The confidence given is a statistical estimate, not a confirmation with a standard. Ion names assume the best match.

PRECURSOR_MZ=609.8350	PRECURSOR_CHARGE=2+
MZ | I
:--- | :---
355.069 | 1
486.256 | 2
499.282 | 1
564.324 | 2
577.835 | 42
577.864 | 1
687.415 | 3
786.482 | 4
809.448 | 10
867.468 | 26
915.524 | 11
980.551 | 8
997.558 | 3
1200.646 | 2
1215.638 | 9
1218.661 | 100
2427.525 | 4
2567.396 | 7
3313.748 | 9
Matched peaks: y7 at 687.415, y8 at 786.482, y9 at 915.524, b10-CH4SO at 980.551, precursor-CH4SO^2 at 577.835, precursor at 1218.661
Proposed peptides: {"M[+15.9949]REVVIASAAR": "probable"}
Chemical formula: C50H91N17O16S; Calculated monoisotopic mass: 1217.6550 Da; Precursor mass error: +0.3 ppm; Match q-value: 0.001; Protein match: Acetyl-CoA acetyltransferase (thlA, Q18AR0); Protein's organism: Clostridioides difficile; Observed mass: 1217.655 Da; Stretches of unproven order: M1-R2, V5-R11

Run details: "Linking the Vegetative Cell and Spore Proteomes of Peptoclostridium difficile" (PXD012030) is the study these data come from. Sampled organism(s): Clostridioides difficile 630. Digestion: trypsin.